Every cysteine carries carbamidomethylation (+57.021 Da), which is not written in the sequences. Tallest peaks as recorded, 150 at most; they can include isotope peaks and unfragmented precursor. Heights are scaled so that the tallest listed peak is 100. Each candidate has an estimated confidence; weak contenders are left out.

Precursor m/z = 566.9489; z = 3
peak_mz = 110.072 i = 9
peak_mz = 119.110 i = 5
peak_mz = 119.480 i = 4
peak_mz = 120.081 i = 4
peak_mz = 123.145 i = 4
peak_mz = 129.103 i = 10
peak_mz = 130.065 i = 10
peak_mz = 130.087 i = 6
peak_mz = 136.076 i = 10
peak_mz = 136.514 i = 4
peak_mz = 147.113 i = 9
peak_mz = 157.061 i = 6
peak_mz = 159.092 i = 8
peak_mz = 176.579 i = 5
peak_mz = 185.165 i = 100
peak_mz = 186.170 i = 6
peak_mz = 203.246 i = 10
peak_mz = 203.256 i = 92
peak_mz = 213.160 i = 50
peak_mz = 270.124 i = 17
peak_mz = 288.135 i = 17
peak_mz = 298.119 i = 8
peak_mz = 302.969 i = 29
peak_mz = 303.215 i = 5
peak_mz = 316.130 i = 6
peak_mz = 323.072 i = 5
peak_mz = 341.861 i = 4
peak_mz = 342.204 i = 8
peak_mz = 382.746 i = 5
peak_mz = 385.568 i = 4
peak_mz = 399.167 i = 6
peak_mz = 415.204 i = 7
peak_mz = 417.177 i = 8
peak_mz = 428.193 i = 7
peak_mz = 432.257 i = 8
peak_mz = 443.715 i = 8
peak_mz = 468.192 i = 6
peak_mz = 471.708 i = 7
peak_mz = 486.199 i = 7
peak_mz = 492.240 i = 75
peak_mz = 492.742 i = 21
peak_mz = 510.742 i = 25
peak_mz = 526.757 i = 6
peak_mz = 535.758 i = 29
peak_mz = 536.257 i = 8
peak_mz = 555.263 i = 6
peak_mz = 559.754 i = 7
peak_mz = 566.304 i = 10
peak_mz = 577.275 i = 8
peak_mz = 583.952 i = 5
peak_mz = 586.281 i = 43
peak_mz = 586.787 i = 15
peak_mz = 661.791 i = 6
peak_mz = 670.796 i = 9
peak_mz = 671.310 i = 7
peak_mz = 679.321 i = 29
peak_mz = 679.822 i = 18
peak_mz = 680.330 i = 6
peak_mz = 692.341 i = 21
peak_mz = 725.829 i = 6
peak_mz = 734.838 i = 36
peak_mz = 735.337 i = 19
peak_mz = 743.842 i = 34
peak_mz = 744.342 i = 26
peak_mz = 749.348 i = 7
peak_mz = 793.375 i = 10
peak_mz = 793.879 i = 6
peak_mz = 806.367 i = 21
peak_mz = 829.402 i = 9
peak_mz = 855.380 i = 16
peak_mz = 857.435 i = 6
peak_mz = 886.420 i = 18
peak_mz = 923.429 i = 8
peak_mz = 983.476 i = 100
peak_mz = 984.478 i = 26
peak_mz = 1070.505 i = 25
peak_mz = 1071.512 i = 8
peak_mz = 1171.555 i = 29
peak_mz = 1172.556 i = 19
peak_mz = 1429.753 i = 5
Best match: LVEWTSPGHMEERK
Confidence: almost certain
Modified residues: none | Calculated monoisotopic mass: 1697.8195 Da | Explained intensity: 72% | Backbone bonds with an ion: 12 of 13 | Protein: Serpin B13 (SERPINB13, Q9UIV8) | Neutral mass: 1697.825 Da | Residues whose order the peaks leave open: M10-E11
Assigned peaks: {"110.072": "immonium H", "129.103": "y1-H2O", "130.087": "y1-NH3", "147.113": "y1", "159.092": "immonium W", "185.165": "a2", "186.170": "a2 M+1", "213.160": "b2", "270.124": "int WT-H2O", "288.135": "int WT", "298.119": "int EW-H2O", "303.215": "y2", "316.130": "int EW", "342.204": "b3", "399.167": "int EWT-H2O", "415.204": "y6^2+", "417.177": "int EWT", "432.257": "y3", "443.715": "y7^2+", "492.240": "y8^2+", "492.742": "y8^2+ M+1", "526.757": "y9-H2O^2+", "535.758": "y9^2+", "536.257": "y9^2+ M+1", "577.275": "y10-H2O^2+", "586.281": "y10^2+", "586.787": "y10^2+ M+1", "679.321": "y11^2+", "679.822": "y11^2+ M+1", "680.330": "y11^2+ M+2", "692.341": "y5", "734.838": "y12-H2O^2+", "735.337": "y12-H2O^2+ M+1", "743.842": "y12^2+", "744.342": "y12^2+ M+1", "793.375": "y13^2+", "793.879": "y13^2+ M+1", "829.402": "y6", "886.420": "y7", "983.476": "y8", "984.478": "y8 M+1", "1070.505": "y9", "1071.512": "y9 M+1", "1171.555": "y10", "1172.556": "y10 M+1"}

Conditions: Derived from Homo sapiens. The sample: material: saliva; clinical group: healthy. Peptides were produced with trypsin as the protease. The experiment used HCD for fragmentation.